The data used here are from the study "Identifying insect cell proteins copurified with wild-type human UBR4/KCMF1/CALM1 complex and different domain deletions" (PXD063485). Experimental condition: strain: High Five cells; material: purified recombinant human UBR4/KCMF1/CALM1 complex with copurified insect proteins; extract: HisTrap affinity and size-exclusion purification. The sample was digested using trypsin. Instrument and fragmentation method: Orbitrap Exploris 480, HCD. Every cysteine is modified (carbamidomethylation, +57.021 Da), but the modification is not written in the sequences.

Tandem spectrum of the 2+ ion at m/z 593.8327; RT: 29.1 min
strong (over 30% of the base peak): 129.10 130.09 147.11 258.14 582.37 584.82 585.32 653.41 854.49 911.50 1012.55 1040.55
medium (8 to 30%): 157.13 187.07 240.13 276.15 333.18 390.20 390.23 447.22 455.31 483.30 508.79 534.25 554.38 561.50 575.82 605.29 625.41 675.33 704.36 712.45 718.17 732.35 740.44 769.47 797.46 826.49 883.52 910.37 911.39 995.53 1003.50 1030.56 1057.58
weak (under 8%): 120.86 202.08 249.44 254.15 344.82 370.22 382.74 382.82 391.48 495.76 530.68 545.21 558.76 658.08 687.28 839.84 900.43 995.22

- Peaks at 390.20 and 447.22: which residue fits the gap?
  The spacing of 57.02 matches glycine (G), whose residue mass is 57.02.

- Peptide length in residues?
  13 residues.

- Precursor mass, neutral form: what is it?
  It comes to 1185.651 Da, via (m/z − 1.00728) × 2.

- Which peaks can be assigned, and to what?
  147.11 is y1 +K; 276.15 is y2 +E; 333.18 is y3 +G; 390.20 is y4 +G; 447.22 is y5 +G; 534.25 is y6 +S; 605.29 is y7 +A; 704.36 is y8 +V; 1030.56 is y12; 370.22 is b4; 483.30 is b5 +L; 582.37 is b6 +V; 653.41 is b7 +A; 740.44 is b8 +S; 797.46 is b9 +G; 854.49 is b10 +G; 911.50 is b11 +G; 1040.55 is b12 +E; 129.10 is y1-H2O; 130.09 is y1-NH3; 258.14 is y2-H2O; 1012.55 is y12-H2O; 390.23 is b9-H2O++; 455.31 is a5; 554.38 is a6; 625.41 is a7; 712.45 is a8; 769.47 is a9; 826.49 is a10; 883.52 is a11; 584.82 is precursor-H2O++; 585.32 is precursor-NH3++; 187.07 is internal GE; 202.08 is internal SGG

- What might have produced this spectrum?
  RGVGLVASGGGEK - very strong, 99%

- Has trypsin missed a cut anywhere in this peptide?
  Cleavage did not occur after R1; the total is 1.

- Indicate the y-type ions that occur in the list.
  y1, y2, y3, y4, y5, y6, y7, y8 and y12.

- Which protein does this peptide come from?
  Pre-mRNA 3'-end-processing factor FIP1 (LOC113492887, A0A7E5VDM3), residues 125 to 137.